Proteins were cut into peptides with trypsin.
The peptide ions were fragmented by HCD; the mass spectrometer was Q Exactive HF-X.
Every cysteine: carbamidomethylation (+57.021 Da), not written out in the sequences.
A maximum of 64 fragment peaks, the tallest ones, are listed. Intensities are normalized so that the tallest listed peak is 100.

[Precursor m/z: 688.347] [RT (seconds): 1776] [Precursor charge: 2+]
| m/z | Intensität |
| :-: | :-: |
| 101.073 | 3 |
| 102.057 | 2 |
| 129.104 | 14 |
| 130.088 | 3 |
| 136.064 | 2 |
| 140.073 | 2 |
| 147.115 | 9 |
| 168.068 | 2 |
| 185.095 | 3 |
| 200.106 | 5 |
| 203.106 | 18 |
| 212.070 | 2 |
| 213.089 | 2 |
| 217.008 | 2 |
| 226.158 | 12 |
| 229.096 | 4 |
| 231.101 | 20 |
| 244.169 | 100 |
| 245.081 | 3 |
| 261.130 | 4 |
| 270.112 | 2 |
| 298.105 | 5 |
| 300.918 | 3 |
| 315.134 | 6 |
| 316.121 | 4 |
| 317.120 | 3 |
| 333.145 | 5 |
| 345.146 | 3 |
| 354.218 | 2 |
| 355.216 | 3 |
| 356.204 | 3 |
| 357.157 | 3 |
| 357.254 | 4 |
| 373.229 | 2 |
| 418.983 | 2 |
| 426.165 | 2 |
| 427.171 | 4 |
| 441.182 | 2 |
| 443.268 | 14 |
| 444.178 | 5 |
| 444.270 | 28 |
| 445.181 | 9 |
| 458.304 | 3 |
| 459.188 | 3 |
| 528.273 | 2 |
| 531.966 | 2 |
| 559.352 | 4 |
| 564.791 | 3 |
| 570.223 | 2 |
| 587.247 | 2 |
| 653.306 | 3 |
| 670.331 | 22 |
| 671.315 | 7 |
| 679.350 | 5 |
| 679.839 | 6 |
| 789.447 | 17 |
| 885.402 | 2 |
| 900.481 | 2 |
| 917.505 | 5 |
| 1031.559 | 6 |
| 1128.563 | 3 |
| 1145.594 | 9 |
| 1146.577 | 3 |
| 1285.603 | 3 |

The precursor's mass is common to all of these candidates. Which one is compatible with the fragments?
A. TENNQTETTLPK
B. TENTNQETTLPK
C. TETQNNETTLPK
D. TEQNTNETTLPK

Selected: A, TENNQTETTLPK.

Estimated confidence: 99%
Peak labels: 244.169 y2; 231.101 b2; 203.106 a2; 789.447 y7; 129.104 y1-H2O; 226.158 y2-H2O; 147.115 y1; 1145.594 y10; 1031.559 y9; 679.839 precursor-NH3++; 917.505 y8; 357.254 y3; 559.352 y5; 229.096 int(NN); 459.188 b4; 1128.563 y10-NH3; 101.073 Q immonium; 458.304 y4; 345.146 b3; 564.791 y10-NH3++; 130.088 y1-NH3; 357.157 int(NNQ); 587.247 b5; 570.223 b5-NH3; 900.481 y8-NH3; 213.089 b2-H2O; 102.057 E immonium; 441.182 b4-H2O